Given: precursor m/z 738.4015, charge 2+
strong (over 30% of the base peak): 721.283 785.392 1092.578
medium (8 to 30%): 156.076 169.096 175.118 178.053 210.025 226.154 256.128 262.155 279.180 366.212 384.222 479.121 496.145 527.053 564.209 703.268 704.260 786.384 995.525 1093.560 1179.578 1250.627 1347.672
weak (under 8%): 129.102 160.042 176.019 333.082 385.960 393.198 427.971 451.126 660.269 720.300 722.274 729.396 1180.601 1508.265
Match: KPASPPLPAGQQER (probable, 90%)
Modifications: none
Monoisotopic mass: 1474.7892 Da
Precursor error: -0.5 ppm
Bonds covered: 5 of 13
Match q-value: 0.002
From protein: Capping protein-inhibiting regulator of actin dynamics (Cracd, Q5PR69)
Residues: 1097-1110
Organism: Mus musculus
Measured neutral mass: 1474.788 Da
Stretches of unproven order: K1-P2, A3-S4, P6-L7, P8-E13
Interpreted peaks: 169.096 -> int. PA, 175.118 -> y1, 226.154 -> b2, 256.128 -> int. PAS, 279.180 -> b3-H2O, 366.212 -> b4-H2O, 384.222 -> b4, 393.198 -> y7²⁺, 729.396 -> prec-H2O²⁺, 785.392 -> y7, 995.525 -> y9, 1092.578 -> y10

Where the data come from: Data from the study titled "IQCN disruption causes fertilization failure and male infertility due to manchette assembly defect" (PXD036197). Biological source: Mus musculus. Sample details: strain: C57BL/6J; material: testis; time: 8 weeks of age; extract: calmodulin immunoprecipitation eluate. Protein digestion was performed with trypsin. The mass spectrometer used for acquisition was Q Exactive HF. The software merged each recognised isotope cluster into one peak at charge 1.